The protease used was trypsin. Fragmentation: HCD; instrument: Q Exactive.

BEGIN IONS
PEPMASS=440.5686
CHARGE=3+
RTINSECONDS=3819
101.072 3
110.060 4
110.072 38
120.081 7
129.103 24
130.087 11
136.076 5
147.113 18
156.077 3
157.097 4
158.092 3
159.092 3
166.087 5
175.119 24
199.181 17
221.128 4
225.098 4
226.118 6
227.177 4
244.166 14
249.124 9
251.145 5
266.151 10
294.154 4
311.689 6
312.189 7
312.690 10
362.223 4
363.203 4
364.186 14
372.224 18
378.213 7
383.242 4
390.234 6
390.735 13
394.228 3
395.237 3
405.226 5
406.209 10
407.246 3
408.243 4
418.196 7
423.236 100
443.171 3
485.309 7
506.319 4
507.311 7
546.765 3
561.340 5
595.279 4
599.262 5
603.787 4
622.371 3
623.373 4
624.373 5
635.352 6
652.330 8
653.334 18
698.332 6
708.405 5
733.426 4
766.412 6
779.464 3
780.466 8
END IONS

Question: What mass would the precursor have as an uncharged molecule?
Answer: In daltons, 1318.684, from (m/z − 1.00728) × 3.

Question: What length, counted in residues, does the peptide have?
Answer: Residue count: 12.

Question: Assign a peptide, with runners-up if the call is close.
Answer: HSSMVGVHLPQK, secure

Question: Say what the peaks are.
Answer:
  110.07 Imm-H
  129.10 y1-H2O
  372.22 y3
  147.11 y1
  130.09 y1-NH3
  418.20 b8 2+
  485.31 y4
  698.33 b7
  311.69 y5 2+
  599.26 b6
  294.15 int GVH
  225.10 b2
  622.37 y5
  101.07 Imm-Q
  443.17 b4

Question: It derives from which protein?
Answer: Phosphoglycerate kinase (PGK, P51903, Gallus gallus), residues 173 to 184; it is shared, with other genes numbering 1.

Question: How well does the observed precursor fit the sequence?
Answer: From the calculated m/z, 440.5678, an error of +1.8 ppm follows.

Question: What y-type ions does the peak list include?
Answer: y1, y3, y4 and y5.